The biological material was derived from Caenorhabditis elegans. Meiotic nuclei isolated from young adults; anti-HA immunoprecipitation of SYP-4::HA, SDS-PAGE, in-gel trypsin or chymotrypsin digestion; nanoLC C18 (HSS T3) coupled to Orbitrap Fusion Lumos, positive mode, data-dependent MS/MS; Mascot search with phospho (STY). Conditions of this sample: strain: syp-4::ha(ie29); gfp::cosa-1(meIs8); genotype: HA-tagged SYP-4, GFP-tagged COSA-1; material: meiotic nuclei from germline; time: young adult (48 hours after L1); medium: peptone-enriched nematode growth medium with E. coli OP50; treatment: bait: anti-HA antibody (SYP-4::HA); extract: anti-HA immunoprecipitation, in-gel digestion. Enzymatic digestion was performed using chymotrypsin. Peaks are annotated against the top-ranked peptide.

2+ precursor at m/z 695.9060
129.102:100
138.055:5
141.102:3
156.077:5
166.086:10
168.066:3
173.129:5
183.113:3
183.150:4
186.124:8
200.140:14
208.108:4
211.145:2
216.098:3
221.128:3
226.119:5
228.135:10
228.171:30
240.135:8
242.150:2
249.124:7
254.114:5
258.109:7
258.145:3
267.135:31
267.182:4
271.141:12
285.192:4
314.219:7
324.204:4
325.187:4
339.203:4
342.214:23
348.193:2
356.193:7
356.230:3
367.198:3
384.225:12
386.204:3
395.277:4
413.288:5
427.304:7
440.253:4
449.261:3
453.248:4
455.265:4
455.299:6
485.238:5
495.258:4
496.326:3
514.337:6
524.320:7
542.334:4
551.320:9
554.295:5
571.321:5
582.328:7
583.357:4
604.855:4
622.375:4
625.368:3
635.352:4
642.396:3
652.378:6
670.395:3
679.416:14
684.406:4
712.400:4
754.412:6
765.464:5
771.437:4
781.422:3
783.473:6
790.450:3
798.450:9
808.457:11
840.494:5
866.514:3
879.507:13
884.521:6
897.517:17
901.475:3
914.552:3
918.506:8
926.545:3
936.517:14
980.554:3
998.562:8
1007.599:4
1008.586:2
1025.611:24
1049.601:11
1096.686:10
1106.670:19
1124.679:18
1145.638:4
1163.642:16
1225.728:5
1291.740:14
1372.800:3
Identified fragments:
- 166.086: y1
- 267.135: y2
- 551.320: y5
- 679.416: y6
- 808.457: y7
- 936.517: y8
- 1049.601: y9
- 1163.642: y10
- 582.328: y10++
- 1291.740: y11
- 228.171: b2
- 342.214: b3
- 455.299: b4
- 583.357: b5
- 712.400: b6
- 840.494: b7
- 897.517: b8
- 449.261: b8++
- 1025.611: b9
- 1124.679: b10
- 1225.728: b11
- 249.124: y2-H2O
- 348.193: y3-H2O
- 790.450: y7-H2O
- 918.506: y8-H2O
- 1145.638: y10-H2O
- 211.145: b2-NH3
- 324.204: b3-H2O
- 325.187: b3-NH3
- 879.507: b8-H2O
- 440.253: b8-H2O++
- 1007.599: b9-H2O
- 1008.586: b9-NH3
- 1106.670: b10-H2O
- 604.855: b11-NH3++
- 314.219: a3
- 427.304: a4
- 684.406: a6
- 1096.686: a10
- 186.124: int. KG
- 200.140: int. NI-CO
- 228.135: int. NI
- 240.135: int. EK-H2O
- 242.150: int. IQ
- 258.109: int. QE
- 258.145: int. EK
- 285.192: int. GKV
- 356.193: int. NIQ
- 356.230: int. KNI
- 386.204: int. QEK
- 413.288: int. KGKV
- 485.238: int. NIQE
Peptide: VKNIQEKGKVTF
Assignment confidence: 99%
Elemental formula: C63H107N17O18
Precursor mass error: -0.4 ppm
Bonds covered: 11 of 11
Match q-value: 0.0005
Residues the ladder does not order: none